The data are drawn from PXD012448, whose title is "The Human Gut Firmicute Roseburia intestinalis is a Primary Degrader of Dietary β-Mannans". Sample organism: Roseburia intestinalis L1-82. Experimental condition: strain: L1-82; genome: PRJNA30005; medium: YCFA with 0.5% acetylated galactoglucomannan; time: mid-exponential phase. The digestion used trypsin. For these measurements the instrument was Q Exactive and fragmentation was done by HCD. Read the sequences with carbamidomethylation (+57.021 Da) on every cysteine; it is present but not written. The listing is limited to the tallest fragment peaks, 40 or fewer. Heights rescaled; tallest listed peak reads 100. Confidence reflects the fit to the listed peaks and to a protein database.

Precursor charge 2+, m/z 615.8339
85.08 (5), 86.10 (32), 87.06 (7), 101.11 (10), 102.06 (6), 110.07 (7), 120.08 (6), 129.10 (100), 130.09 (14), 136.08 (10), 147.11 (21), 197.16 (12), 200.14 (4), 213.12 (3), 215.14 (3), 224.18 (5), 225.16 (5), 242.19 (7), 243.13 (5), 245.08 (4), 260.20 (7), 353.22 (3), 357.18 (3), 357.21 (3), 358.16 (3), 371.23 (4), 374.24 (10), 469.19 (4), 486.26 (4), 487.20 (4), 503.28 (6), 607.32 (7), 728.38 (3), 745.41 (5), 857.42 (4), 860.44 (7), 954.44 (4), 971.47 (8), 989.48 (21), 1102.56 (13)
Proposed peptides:
* KLEDELENLK, 99%
Elemental formula: C53H91N13O20
Calculated monoisotopic mass: 1229.6503 Da
Mass error: +2.4 ppm
Backbone bonds with an ion: 8 of 9
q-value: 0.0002
Source protein: Transcription elongation factor GreA (greA, C7G5P5)
Location: 14-23
Neutral mass: 1229.653 Da
Residues the ladder does not order: E5-L6
Assigned peaks:
147.11 → y1
260.20 → y2
374.24 → y3
503.28 → y4
745.41 → y6
860.44 → y7
989.48 → y8
1102.56 → y9
242.19 → b2
371.23 → b3
486.26 → b4
728.38 → b6
857.42 → b7
971.47 → b8
129.10 → y1-H2O
130.09 → y1-NH3
357.21 → y3-NH3
224.18 → b2-H2O
225.16 → b2-NH3
353.22 → b3-H2O
954.44 → b8-NH3
101.11 → a1
607.32 → precursor-NH3 2+
215.14 → LE-CO internal
243.13 → LE internal
245.08 → ED internal
357.18 → LEN internal
358.16 → LED internal
487.20 → LEDE internal
86.10 → L/I immonium
87.06 → N immonium
102.06 → E immonium